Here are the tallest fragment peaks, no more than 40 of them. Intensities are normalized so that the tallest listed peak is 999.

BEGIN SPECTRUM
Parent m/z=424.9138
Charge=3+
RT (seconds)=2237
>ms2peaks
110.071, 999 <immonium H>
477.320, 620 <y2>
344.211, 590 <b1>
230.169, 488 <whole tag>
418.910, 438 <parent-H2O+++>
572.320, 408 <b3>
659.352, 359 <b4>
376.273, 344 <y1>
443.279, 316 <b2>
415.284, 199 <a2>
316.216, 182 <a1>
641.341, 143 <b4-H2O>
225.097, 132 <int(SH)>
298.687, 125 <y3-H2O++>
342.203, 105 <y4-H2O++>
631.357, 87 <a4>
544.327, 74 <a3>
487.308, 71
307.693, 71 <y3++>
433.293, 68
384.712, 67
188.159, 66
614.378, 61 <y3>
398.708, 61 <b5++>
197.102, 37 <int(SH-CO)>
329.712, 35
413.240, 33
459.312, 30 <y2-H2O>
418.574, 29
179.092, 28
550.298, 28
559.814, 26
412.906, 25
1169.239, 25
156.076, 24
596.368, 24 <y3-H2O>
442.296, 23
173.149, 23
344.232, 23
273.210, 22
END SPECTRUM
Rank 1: (+229.16)-NVESHTK(+229.16)
ID confidence: very strong
Calculated monoisotopic mass: 1271.7239 Da | Precursor error: -3.4 ppm | Precursor neutral mass: 1271.720 Da | Residues whose order the peaks leave open: none

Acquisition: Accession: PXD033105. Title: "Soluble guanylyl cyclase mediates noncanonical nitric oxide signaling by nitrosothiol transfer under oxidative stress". The study's record names Mus musculus and Rattus norvegicus. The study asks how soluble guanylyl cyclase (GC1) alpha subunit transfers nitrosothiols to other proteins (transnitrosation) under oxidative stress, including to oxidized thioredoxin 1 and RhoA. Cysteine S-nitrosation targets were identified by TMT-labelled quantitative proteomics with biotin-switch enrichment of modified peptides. The peptides come from proteins digested with trypsin. Instrument for these spectra: Q Exactive HF.